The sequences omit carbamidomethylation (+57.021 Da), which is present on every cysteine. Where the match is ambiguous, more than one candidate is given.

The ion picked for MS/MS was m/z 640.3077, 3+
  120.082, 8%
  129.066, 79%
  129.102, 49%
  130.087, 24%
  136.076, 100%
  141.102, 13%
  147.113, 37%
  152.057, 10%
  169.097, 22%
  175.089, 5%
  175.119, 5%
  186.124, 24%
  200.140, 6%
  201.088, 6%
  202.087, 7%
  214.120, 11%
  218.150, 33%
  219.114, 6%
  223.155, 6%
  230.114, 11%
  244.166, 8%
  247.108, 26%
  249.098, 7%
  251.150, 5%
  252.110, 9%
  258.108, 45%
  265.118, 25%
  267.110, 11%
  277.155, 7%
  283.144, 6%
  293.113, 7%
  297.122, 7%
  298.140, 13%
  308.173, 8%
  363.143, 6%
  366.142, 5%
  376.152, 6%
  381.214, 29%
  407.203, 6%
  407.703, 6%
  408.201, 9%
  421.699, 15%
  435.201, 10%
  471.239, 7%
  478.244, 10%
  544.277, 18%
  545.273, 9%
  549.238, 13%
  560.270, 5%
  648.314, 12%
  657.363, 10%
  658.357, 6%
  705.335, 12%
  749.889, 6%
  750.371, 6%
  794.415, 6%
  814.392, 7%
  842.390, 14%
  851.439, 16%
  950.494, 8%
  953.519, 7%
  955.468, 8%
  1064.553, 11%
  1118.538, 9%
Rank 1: GAEYPAEHNVGHLYYAK
Posterior probability: 0.99
Calculated monoisotopic mass: 1917.9010 Da | Protein: Quinone-dependent D-lactate dehydrogenase (dld, B4ETB6) | Precursor neutral mass: 1917.901 Da | Order not fixed by the main ion series: G1-A2, Y4-H8, N9-V10
Peak identities: 129.07 -> b2, 129.10 -> y1-H2O, 130.09 -> y1-NH3, 136.08 -> Imm-Y, 141.10 -> PA-CO internal, 147.11 -> y1, 169.10 -> PA internal, 186.12 -> NV-CO internal, 200.14 -> y2-H2O, 201.09 -> AE internal, 214.12 -> NV internal, 218.15 -> y2, 223.16 -> HL-CO internal, 230.11 -> a3, 249.10 -> EH-H2O internal, 251.15 -> HL internal, 252.11 -> HN internal, 258.11 -> b3, 265.12 -> EY-CO internal, 267.11 -> EH internal, 277.16 -> LY internal, 293.11 -> EY internal, 298.14 -> PAE internal, 308.17 -> GHL internal, 381.21 -> y3, 408.20 -> HNVG internal, 435.20 -> PAEH internal, 471.24 -> GHLY internal, 544.28 -> y4, 549.24 -> PAEHN internal, 648.31 -> PAEHNV internal, 657.36 -> y5, 794.42 -> y6, 842.39 -> b15-H2O++, 851.44 -> y7, 1064.55 -> y9

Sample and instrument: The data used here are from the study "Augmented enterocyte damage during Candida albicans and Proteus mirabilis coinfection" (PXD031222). Species in the dataset: Candida albicans and Proteus mirabilis HI4320. Experimental condition: strain: HI4320; medium: KBM cell culture medium; treatment: none (unconditioned medium); time: 5 h. For digestion, trypsin was used. What were the spectra measured on? Q Exactive HF.